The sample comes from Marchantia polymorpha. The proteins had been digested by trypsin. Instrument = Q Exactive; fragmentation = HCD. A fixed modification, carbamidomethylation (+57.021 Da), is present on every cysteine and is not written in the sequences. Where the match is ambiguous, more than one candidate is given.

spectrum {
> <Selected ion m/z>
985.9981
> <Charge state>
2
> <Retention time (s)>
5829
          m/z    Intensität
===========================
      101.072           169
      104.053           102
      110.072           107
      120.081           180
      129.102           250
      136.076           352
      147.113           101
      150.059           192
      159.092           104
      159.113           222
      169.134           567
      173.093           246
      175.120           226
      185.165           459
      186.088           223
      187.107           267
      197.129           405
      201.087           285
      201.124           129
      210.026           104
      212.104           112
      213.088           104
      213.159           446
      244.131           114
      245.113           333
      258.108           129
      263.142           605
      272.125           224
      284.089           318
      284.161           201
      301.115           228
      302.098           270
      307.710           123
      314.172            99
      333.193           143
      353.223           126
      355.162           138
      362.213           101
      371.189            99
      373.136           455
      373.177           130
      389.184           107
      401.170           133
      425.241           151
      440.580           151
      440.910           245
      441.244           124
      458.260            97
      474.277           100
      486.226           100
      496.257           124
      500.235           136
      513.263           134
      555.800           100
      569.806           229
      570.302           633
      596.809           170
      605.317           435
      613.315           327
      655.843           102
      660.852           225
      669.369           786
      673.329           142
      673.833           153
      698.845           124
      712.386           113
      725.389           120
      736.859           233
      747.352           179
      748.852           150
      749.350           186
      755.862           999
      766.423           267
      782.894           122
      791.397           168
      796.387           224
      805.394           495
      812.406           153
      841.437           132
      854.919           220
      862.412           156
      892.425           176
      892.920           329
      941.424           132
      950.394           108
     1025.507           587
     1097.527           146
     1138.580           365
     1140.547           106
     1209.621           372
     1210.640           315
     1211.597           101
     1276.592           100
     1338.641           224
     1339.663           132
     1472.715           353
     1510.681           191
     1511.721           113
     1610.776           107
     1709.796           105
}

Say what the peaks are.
{"y1": 150.059, "y2": 263.142, "y3": 362.213, "b2": 186.088, "b3": 301.115, "b5": 570.302, "b7": 766.423, "b10": 1025.507, "b10²⁺": 513.263, "b11": 1138.580, "b11²⁺": 569.806, "b12": 1209.621, "b12²⁺": 605.317, "b15²⁺": 755.862, "b16²⁺": 805.394, "b17²⁺": 854.919, "b3-NH3": 284.089, "b12-NH3²⁺": 596.809, "b15-NH3²⁺": 747.352, "b16-H2O²⁺": 796.387, "int(VGS)": 244.131, "int(AEG)": 258.108, "int(GDV)": 272.125, "int(EGD)": 302.098, "int(IAE)": 314.172, "int(AEGD)": 373.136, "int(EGDV)": 401.170, "Q immonium": 101.072, "M immonium": 104.053}

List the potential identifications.
GQDIRPVGSDIAEGDVVLM
Posterior probability: 0.99
Also possible: none

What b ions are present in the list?
b2, b3, b5, b7, b10, b11, b12, b15, b16 and b17.